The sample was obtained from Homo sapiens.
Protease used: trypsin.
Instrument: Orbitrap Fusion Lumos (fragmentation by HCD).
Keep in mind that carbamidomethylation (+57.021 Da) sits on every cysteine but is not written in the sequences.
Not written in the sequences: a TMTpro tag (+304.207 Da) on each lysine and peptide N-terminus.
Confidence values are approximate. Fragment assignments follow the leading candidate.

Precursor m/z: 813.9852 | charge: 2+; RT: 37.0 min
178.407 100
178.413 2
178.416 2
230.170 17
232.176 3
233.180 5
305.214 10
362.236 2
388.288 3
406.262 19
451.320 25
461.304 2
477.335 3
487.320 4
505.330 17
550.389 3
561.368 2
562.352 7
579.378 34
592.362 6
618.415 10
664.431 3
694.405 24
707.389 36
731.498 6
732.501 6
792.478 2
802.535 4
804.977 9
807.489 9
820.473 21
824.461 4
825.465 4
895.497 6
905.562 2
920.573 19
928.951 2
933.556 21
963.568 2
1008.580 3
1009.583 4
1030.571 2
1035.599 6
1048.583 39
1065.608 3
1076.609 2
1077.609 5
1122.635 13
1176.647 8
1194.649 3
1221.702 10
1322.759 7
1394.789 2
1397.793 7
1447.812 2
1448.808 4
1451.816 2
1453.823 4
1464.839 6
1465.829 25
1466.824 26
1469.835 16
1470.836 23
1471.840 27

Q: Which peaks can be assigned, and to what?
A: 305.21 (tag ion), 406.26 (b1), 451.32 (y1), 477.34 (a2), 487.32 (b2-H2O), 505.33 (b2), 561.37 (y2-H2O), 562.35 (y2-NH3), 579.38 (y2), 592.36 (b3), 694.41 (y3), 707.39 (b4), 792.48 (a5), 804.98 (p-H2O²⁺), 807.49 (y4), 820.47 (b5), 905.56 (a6), 920.57 (y5), 933.56 (b6), 1030.57 (b7-H2O), 1035.60 (y6), 1048.58 (b7), 1122.64 (y7), 1176.65 (b8), 1221.70 (y8)

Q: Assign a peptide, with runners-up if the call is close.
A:
#1 TVSDLIDQK: confident, 99%

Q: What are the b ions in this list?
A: b1, b2, b3, b4, b5, b6, b7 and b8.